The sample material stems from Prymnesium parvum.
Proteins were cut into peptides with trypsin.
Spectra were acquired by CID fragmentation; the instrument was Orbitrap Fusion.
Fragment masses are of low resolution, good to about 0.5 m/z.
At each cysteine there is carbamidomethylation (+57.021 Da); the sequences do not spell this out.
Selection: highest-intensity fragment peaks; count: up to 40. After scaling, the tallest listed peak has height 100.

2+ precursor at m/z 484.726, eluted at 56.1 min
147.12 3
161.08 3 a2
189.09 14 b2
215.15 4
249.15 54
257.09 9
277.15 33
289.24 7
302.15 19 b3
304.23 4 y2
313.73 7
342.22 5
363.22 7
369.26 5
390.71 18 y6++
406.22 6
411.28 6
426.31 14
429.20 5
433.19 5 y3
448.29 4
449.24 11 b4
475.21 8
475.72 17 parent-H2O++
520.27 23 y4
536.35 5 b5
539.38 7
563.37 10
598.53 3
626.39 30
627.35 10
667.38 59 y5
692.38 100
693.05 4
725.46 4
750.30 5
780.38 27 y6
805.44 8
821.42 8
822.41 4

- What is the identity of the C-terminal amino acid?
  R (arginine).

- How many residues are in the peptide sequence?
  Peptide length = 8 residues.

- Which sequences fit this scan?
  GMIFSEER
Assignment confidence: secure
Not ruled out: -

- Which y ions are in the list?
  y2, y3, y4, y5 and y6.